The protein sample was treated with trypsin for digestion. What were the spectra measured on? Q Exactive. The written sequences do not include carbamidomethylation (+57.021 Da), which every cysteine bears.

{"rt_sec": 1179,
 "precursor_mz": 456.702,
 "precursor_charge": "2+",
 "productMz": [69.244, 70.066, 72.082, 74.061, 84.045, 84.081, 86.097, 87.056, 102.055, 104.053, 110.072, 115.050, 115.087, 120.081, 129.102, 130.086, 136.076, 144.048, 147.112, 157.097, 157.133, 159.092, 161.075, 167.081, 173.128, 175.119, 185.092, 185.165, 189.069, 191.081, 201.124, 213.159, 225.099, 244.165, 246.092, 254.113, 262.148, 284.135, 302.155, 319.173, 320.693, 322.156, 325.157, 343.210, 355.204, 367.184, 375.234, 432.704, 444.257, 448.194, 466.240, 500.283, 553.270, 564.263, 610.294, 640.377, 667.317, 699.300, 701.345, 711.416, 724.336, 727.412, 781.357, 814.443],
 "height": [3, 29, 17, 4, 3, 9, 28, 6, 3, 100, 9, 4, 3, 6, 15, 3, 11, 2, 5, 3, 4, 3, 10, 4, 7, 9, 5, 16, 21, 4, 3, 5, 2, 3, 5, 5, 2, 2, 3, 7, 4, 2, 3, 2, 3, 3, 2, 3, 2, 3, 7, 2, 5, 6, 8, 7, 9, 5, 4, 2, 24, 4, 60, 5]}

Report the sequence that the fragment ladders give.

The 2+ precursor ion, m/z 456.702, has neutral mass 911.389 Da.

y series | from C-terminus | start H2O + H+ (19.018):
y1 175.119: +156.101 = R
y2 262.148: +87.029 = S
y3 319.173: +57.025 = G
y4 466.240: +147.067 = F
y5 553.270: +87.030 = S
y6 610.294: +57.024 = G
y7 667.317: +57.023 = G
y8 724.336: +57.019 = G
y9 781.357: +57.021 = G
From the last y ion up to MH+: 131.04 = M

Series: b; read from: N-terminus; start: a proton (1.007):
b2 189.069: +188.062 = a gap (could be G + M, or S + T, in either order)
b3 246.092: +57.023 = G

We match the spectrum to MGGGGSFGSR, calculated mass 911.392 Da.

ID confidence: 99%
Fragment matches: [(104.05, "M immonium"), (781.36, "y9"), (724.34, "y8"), (189.07, "b2"), (161.08, "a2"), (667.32, "y7"), (175.12, "y1"), (610.29, "y6"), (319.17, "y3"), (466.24, "y4"), (87.06, "internal-GG-CO"), (120.08, "F immonium"), (246.09, "b3"), (553.27, "y5"), (115.05, "internal-GG"), (325.16, "y7-H2O²⁺"), (448.19, "p-NH3²⁺"), (262.15, "y2")]